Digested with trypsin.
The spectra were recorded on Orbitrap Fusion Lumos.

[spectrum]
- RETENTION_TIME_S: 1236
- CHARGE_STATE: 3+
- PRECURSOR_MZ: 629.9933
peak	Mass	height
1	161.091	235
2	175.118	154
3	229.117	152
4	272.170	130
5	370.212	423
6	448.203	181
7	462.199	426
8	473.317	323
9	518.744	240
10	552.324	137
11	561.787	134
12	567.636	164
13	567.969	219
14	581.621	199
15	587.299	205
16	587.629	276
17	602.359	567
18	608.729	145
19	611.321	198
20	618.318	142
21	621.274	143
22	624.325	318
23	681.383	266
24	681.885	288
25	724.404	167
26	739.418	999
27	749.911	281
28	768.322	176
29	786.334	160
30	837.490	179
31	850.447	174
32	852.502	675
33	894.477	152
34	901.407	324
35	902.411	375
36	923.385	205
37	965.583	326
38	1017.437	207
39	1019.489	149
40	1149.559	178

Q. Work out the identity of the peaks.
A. [(473.32, "y4"), (602.36, "y5 +Q(+0.98)"), (739.42, "y6 +H"), (370.21, "y6++"), (852.50, "y7 +L"), (965.58, "y8 +L"), (681.38, "y12++"), (749.91, "y13++ +H"), (850.45, "y15++ +SN"), (786.33, "b8"), (923.39, "b9 +H"), (462.20, "b9++"), (518.74, "b10++ +L"), (1149.56, "b11 +L"), (768.32, "b8-H2O"), (161.09, "a2"), (624.33, "precursor-NH3+++"), (681.89, "y12++ M+1")]

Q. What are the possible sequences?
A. TSSNHSATHLLHQ(+0.98)GLRK
Assignment confidence: probable, 95%

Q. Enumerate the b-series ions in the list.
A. b8, b9, b10 and b11.

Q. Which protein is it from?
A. Alanine--tRNA ligase (alaS, A5FIP9), residues 567 to 583.